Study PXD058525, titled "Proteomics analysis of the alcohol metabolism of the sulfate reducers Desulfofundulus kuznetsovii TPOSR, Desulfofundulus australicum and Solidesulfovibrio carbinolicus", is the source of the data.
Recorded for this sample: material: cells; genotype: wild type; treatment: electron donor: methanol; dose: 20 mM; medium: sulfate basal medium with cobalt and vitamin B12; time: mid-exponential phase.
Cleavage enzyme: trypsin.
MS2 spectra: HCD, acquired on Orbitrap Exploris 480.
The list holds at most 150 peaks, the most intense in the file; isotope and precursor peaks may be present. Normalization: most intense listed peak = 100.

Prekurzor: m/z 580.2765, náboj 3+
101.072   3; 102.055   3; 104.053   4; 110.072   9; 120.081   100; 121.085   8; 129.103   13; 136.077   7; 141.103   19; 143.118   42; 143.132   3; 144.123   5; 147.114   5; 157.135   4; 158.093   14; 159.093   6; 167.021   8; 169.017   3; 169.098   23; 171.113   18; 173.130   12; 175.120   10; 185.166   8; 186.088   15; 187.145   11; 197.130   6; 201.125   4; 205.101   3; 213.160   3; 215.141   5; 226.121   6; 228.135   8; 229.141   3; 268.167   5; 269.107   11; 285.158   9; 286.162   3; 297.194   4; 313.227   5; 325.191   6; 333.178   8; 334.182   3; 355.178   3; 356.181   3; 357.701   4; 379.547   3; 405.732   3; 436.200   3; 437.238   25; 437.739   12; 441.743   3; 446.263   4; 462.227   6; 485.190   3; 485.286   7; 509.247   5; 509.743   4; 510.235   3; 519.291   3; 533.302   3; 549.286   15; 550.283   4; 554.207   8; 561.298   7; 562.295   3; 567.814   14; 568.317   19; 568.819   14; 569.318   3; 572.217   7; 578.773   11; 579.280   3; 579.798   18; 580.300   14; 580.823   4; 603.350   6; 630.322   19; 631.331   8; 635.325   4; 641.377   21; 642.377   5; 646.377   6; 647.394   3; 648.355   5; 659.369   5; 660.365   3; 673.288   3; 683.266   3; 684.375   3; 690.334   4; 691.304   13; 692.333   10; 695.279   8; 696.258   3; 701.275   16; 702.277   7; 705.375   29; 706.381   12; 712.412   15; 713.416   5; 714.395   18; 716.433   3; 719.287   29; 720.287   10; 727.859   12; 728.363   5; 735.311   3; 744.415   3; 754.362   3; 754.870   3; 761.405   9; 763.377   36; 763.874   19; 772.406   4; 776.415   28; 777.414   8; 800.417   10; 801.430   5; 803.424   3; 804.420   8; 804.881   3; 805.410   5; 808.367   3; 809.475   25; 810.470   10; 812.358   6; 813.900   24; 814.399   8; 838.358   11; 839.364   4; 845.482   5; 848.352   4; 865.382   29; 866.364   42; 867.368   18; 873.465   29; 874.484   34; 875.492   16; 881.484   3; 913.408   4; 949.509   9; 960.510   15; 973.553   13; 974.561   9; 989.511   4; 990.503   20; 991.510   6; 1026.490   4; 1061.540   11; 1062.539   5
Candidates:
* HMESSFFPAGVIM[Oxidation]NR (prob. 99%)
Molecular formula: C76H115N21O22S2
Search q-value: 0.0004
Protein: Periplasmic [NiFe] hydrogenase large subunit (C3Y92_13770, A0A4V0YR16)
Observed mass: 1737.808 Da
Order taken from the database: H1-M2, E3-S4, M13-N14
Annotation: 102.055 imm(E), 104.053 imm(M), 110.072 imm(H), 120.081 imm(F), 121.085 imm(F) isotope, 158.093 y1-NH3, 175.120 y1, 226.121 int. PAG, 228.135 int. AGV, 229.141 int. AGV isotope, 269.107 b2, 325.191 int. PAGV, 436.200 y3, 437.238 y8++, 437.739 y8++ isotope, 485.190 b4, 485.286 y4-CH4SO, 549.286 y4, 554.207 b5-H2O, 572.217 b5, 641.377 y6-CH4SO, 642.377 y6-CH4SO isotope, 648.355 y5, 701.275 b6-H2O, 702.277 b6-H2O isotope, 705.375 y6, 706.381 y6 isotope, 712.412 y7-CH4SO, 713.416 y7-CH4SO isotope, 719.287 b6, 720.287 b6 isotope, 776.415 y7, 777.414 y7 isotope, 838.358 a7, 839.364 a7 isotope, 848.352 b7-H2O, 866.364 b7, 867.368 b7 isotope, 873.465 y8